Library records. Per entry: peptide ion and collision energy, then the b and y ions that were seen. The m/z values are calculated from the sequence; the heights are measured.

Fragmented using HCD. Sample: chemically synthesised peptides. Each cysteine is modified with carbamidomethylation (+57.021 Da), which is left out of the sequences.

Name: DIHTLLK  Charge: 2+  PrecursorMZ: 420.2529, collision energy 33
	147.11, 100 y1
	229.12, 8 b2
	260.20, 33 y2
	306.20, 92 y5++
	362.74, 18 y6++
	366.18, 36 b3
	373.28, 19 y3
	467.22, 42 b4
	474.33, 40 y4
	580.31, 19 b5
	611.39, 59 y5
	693.39, 5 b6

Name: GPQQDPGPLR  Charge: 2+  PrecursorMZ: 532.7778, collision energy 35
	155.08, 16 b2
	175.12, 12 y1
	270.17, 4 y5++
	283.14, 8 b3
	288.20, 1 y2
	327.68, 1 y6++
	385.26, 4 y3
	411.20, 4 b4
	442.28, 5 y4
	504.27, 7 y9++
	526.23, 7 b5
	539.33, 100 y5
	654.36, 11 y6
	782.42, 14 y7
	910.47, 9 y8

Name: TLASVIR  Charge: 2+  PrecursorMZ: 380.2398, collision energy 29
	175.12, 10 y1
	215.14, 19 b2
	286.18, 1 b3
	288.20, 2 y2
	387.27, 3 y3
	474.30, 19 y4
	545.34, 100 y5
	658.42, 4 y6

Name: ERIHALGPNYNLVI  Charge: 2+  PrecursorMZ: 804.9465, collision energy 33
	132.10, 2 y1
	231.17, 5 y2
	286.15, 3 b2
	389.22, 2 b7++
	399.24, 3 b3
	494.77, 24 b9++
	536.29, 11 b4
	576.30, 26 b10++
	607.33, 12 b5
	633.32, 100 b11++
	689.86, 41 b12++
	720.42, 30 b6
	739.40, 6 b13++
	777.44, 13 b7
	988.53, 6 b9
	1151.60, 4 b10
	1265.64, 7 b11
	1378.72, 4 b12

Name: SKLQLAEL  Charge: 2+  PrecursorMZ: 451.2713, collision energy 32
	132.10, 100 y1
	216.13, 19 b2
	229.14, 3 b4++
	261.14, 11 y2
	285.68, 5 b5++
	321.20, 2 b6++
	329.22, 11 b3
	332.18, 4 y3
	385.72, 1 b7++
	445.27, 2 y4
	457.28, 23 b4
	570.36, 25 b5
	573.32, 1 y5
	641.40, 21 b6
	770.44, 15 b7
	814.50, 1 y7

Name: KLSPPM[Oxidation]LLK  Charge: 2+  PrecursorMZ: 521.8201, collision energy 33
	147.11, 18 y1
	242.19, 26 b2
	260.20, 11 y2
	262.17, 5 b5++
	329.22, 14 b3
	335.68, 10 b6++
	357.71, 8 y6++
	373.28, 4 y3
	392.23, 3 b7++
	401.23, 2 y7++
	426.27, 4 b4
	448.77, 1 b8++
	520.32, 1 y4
	617.37, 19 y5
	670.36, 13 b6
	714.42, 75 y6
	783.44, 19 b7
	801.45, 100 y7
	896.53, 8 b8
	914.54, 31 y8

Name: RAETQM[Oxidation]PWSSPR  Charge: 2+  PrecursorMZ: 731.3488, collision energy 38
	175.12, 55 y1
	228.15, 18 b2
	272.17, 76 y2
	357.19, 58 b3
	359.20, 28 y3
	367.17, 26 b6++
	446.24, 25 y4
	458.24, 12 b4
	508.73, 9 b8++
	586.29, 51 b5
	632.32, 10 y5
	729.37, 100 y6
	733.33, 33 b6
	1016.46, 8 b8
	1190.53, 10 b10

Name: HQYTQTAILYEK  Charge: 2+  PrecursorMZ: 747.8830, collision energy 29
	147.11, 26 y1
	266.12, 100 b2
	276.16, 29 y2
	380.17, 3 b6++
	415.69, 10 b7++
	429.19, 17 b3
	439.22, 46 y3
	472.24, 12 b8++
	528.78, 6 b9++
	530.24, 4 b4
	533.79, 1 y9++
	552.30, 38 y4
	615.32, 1 y10++
	658.29, 9 b5
	665.39, 11 y5
	674.83, 1 b11++
	679.35, 6 y11++
	736.42, 10 y6
	759.34, 5 b6
	830.38, 27 b7
	837.47, 11 y7
	943.46, 34 b8
	965.53, 6 y8
	1056.55, 26 b9
	1066.58, 20 y9
	1219.61, 8 b10
	1229.64, 53 y10
	1348.65, 6 b11
	1357.70, 16 y11

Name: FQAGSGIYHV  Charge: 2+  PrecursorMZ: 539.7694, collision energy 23
	118.09, 1 y1
	255.15, 5 y2
	276.13, 60 b2
	347.17, 12 b3
	404.19, 1 b4
	418.21, 5 y3
	466.24, 7 y9++
	481.23, 3 b9++
	491.22, 1 b5
	548.25, 1 b6
	588.31, 6 y5
	661.33, 1 b7
	675.35, 4 y6
	732.37, 26 y7
	803.40, 100 y8
	931.46, 2 y9

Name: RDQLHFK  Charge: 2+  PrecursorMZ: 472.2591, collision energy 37
	147.11, 51 y1
	257.14, 5 b4++
	272.14, 20 b2
	294.18, 41 y2
	325.67, 67 b5++
	399.21, 6 b6++
	400.19, 26 b3
	431.24, 6 y3
	513.28, 100 b4
	650.34, 66 b5
	797.41, 4 b6

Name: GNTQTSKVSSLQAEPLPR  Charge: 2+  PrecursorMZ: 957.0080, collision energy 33
	172.07, 8 b2
	175.12, 4 y1
	272.17, 17 y2
	273.12, 15 b3
	401.18, 5 b4
	482.31, 63 y4
	502.23, 8 b5
	589.26, 5 b6
	611.35, 11 y5
	616.32, 1 b12++
	662.88, 4 y12++
	682.39, 16 y6
	706.40, 6 y13++
	717.35, 5 b7
	756.92, 8 y14++
	810.45, 21 y7
	816.42, 28 b8
	820.95, 7 y15++
	871.48, 12 y16++
	903.45, 6 b9
	923.53, 12 y8
	928.50, 2 y17++
	990.49, 2 b10
	1010.56, 25 y9
	1097.59, 100 y10
	1103.57, 2 b11
	1196.66, 68 y11
	1231.63, 1 b12
	1302.66, 1 b13
	1324.76, 19 y12
	1411.79, 25 y13
	1431.71, 5 b14
	1512.84, 19 y14
	1640.90, 1 y15
	1641.84, 2 b16

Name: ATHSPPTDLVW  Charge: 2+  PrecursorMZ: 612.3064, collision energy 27
	173.09, 5 b2
	205.10, 70 y1
	304.17, 24 y2
	310.15, 2 b3
	346.67, 1 b7++
	397.18, 7 b4
	404.19, 34 b8++
	460.73, 51 b9++
	494.24, 1 b5
	510.26, 11 b10++
	526.26, 1 y9++
	692.34, 4 b7
	807.36, 52 b8
	827.43, 1 y7
	920.45, 100 b9
	1019.52, 78 b10
	1051.52, 2 y9

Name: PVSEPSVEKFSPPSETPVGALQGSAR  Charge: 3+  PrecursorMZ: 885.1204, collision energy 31
	175.12, 7 y1
	197.13, 61 b2
	246.16, 2 y2
	284.16, 35 b3
	333.19, 2 y3
	390.21, 12 y4
	413.20, 64 b4
	429.74, 2 y9++
	478.27, 36 y10++
	510.26, 3 b5
	518.27, 13 y5
	528.79, 7 y11++
	550.78, 2 b10++
	594.30, 2 b11++
	597.29, 3 b6
	631.35, 13 y6
	642.83, 3 b12++
	685.36, 7 y14++
	691.35, 1 b13++
	696.36, 5 b7
	702.39, 9 y7
	733.88, 93 y15++
	759.41, 50 y8
	777.40, 4 y16++
	799.39, 5 b15++
	825.40, 6 b8
	849.91, 6 b16++
	850.93, 2 y17++
	858.48, 16 y9
	914.98, 6 y18++
	953.49, 4 b9
	955.53, 100 y10
	979.50, 4 y19++
	1056.58, 19 y11
	1072.55, 2 y21++
	1100.56, 6 b10
	1121.08, 24 y22++
	1185.60, 11 y23++
	1185.62, 11 y12
	1187.59, 22 b11
	1229.12, 18 y24++
	1272.65, 8 y13
	1278.65, 2 y25++
	1369.71, 20 y14
	1466.76, 35 y15
	1468.73, 7 b14
	1553.79, 12 y16
	1597.77, 1 b15
	1698.82, 2 b16
	1700.86, 7 y17

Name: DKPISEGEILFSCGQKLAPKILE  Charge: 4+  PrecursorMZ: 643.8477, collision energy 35
	148.06, 62 y1
	244.13, 22 b2
	261.14, 29 y2
	300.19, 3 y5++
	335.67, 2 b6++
	364.18, 4 b7++
	374.23, 5 y3
	428.71, 10 b8++
	454.27, 14 b4
	485.25, 6 b9++
	497.61, 2 y13+++
	502.32, 3 y4
	535.30, 4 y14+++
	541.30, 6 b5
	548.84, 2 y10++
	573.00, 1 y15+++
	599.38, 47 y5
	628.86, 14 y11++
	670.34, 6 b6
	670.41, 9 y6
	672.37, 83 y12++
	727.36, 15 b7
	745.91, 100 y13++
	802.45, 54 y14++
	856.40, 66 b8
	858.99, 8 y15++
	895.44, 7 b16++
	911.59, 4 y8
	969.49, 30 b9
	987.50, 2 b18++
	1082.57, 4 b10
	1096.67, 2 y10